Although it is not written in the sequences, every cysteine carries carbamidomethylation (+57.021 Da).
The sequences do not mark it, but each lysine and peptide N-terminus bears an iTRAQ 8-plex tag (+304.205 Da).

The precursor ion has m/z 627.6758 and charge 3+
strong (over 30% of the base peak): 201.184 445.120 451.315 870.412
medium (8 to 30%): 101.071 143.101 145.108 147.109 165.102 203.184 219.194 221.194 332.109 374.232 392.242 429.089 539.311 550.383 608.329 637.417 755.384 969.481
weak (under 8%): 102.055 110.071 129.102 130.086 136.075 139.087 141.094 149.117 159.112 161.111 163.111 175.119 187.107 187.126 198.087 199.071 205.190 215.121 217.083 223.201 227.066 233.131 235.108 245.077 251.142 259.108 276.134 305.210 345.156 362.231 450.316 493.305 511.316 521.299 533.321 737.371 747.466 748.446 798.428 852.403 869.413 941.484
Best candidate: SFSEDVFQSVK [99%]
Theoretical neutral mass: 1880.0141 Da | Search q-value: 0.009 | Source protein: Similar to A-kinase anchor protein 11 (Protein kinase A-anchoring protein 11) (PRKA11) (A kinase anchor protein 220 kDa) (AKAP 220) (HAKAP220) (Akap11, A6HTX6) | Stretches of unproven order: S3-E4, F7-Q8
Peak annotations: 451.315 y1+ | 550.383 y2+ | 637.417 y3+ | 392.242 b1+ | 539.311 b2+ | 755.384 b4+ | 870.412 b5+ | 969.481 b6+ | 747.466 y4-H2O+ | 748.446 y4-NH3+ | 374.232 y4-H2O++ | 521.299 b2-H2O+ | 608.329 b3-H2O+ | 737.371 b4-H2O+ | 852.403 b5-H2O+ | 511.316 a2+ | 941.484 a6+ | 159.112 internal SV-CO | 187.107 internal SV | 199.071 internal SE-H2O | 217.083 internal SE | 227.066 internal ED-H2O | 235.108 internal FS | 245.077 internal ED | 276.134 internal FQ | 332.109 internal SED | 101.071 Imm-Q | 102.055 Imm-E | 305.210 tag ion

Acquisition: The sample originates from Rattus rattus. Conditions of this sample: material: INS-1E insulinoma cells; strain: INS-1E. The proteins were cleaved with trypsin. Instrument: LTQ Orbitrap Velos; fragmentation: HCD.